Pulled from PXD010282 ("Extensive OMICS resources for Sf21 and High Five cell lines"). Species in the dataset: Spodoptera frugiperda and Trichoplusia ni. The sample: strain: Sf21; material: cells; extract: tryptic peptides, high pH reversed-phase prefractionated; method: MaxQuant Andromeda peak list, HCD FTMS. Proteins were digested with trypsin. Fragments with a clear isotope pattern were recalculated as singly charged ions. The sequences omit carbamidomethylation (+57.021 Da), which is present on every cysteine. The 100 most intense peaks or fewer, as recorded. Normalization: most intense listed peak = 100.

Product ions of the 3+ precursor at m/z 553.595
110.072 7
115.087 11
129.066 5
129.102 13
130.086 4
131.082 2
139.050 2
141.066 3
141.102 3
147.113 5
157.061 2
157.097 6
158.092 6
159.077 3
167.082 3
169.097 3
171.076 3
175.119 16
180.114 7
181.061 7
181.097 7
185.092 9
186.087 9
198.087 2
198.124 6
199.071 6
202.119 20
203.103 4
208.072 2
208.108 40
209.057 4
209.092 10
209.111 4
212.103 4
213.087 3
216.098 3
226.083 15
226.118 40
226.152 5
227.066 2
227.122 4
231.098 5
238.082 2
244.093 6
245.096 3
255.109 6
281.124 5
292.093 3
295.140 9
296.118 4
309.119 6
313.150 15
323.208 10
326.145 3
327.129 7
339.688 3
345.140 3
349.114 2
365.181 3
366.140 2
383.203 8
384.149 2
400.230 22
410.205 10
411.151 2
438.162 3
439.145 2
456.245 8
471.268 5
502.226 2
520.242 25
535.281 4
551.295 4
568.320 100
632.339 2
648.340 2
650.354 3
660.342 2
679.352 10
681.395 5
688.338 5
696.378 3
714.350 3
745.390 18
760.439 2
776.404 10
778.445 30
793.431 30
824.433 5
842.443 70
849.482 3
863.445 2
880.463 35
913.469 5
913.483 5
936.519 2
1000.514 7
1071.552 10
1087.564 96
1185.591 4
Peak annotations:
y(7) 842.443
y(7)-CH4SO 778.445
y(4) 520.242
y(6) 745.390
b(2)-H2O 226.083
y(1)-H2O 129.102
int PPK 323.208
y(10) 1071.552
y(4)-CH4SO 456.245
b(3)-H2O 327.129
y(9) 1000.514
b(2) 244.093
y(7)-H2O 824.433
y(8) 913.483
y(1) 147.113
y(6)-CH4SO 681.395
y(11) 1185.591
y(1)-NH3 130.086
a(2) 216.098
b(3) 345.140
b(2) iso1 245.096
y(8)-CH4SO 849.482
b(2)-NH3 227.066
y(9)-CH4SO 936.519
y(5) 648.340
Interpretation: ENTENASAPPKPM[Oxidation]EK
Probability: 0.99
Calculated monoisotopic mass: 1657.7618 Da; Explained intensity: 27%; Backbone bonds with an ion: 11 of 14; Protein: Peptidyl-prolyl cis-trans isomerase E (SFRICE_022875, A0A2H1VLQ3); Location: 133-147; Organism: Spodoptera frugiperda; Observed mass: 1657.763 Da; Order not shown by the fragments: E1-N2, P12-E14